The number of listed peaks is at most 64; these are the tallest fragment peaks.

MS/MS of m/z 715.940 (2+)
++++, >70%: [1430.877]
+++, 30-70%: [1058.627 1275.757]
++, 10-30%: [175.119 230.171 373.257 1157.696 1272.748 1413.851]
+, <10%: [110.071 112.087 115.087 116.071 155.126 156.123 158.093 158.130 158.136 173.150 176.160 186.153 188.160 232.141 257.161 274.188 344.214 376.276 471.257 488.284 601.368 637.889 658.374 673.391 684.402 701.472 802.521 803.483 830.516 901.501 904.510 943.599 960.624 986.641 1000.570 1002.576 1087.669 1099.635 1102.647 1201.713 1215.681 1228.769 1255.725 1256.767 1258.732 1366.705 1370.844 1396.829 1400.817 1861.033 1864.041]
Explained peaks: Imm-R-NH3 (112.087); y1-NH3 (158.093); y1 (175.119); whole tag (230.171); y2-NH3 (257.161); y2 (274.188); b1 (344.214); y3 (373.257); y4-NH3 (471.257); y4 (488.284); y5 (601.368); b2 (701.472); a3 (802.521); b3 (830.516); b4 (943.599); b5 (1058.627); y7 (1087.669); b6 (1157.696); a7 (1228.769); b7 (1256.767); precursor (1430.877)
Plausible peptides: {"(+229.16)-NK(+229.16)ELDVVR": "99%"}
Mods: a TMT 6/10/11-plex tag on the N-terminus and a TMT 6/10/11-plex tag on K2; Calculated monoisotopic mass: 1429.8659 Da; Bond coverage: 7 of 7; Source protein: Formin-like protein 2 (FMNL2, Q96PY5); Position in protein: 431-438; Measured neutral mass: 1429.865 Da

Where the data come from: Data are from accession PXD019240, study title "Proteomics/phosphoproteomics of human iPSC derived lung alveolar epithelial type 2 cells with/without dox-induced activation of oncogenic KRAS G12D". Material from Homo sapiens was analysed. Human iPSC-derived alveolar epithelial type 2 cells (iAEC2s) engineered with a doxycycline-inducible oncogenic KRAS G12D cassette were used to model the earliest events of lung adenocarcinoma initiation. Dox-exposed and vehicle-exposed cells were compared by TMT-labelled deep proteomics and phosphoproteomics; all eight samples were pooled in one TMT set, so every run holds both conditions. Digestion was done with trypsin. The data come from Q Exactive HF-X. Multiply charged fragments may be listed at their singly charged m/z, since the data were charge-deconvoluted.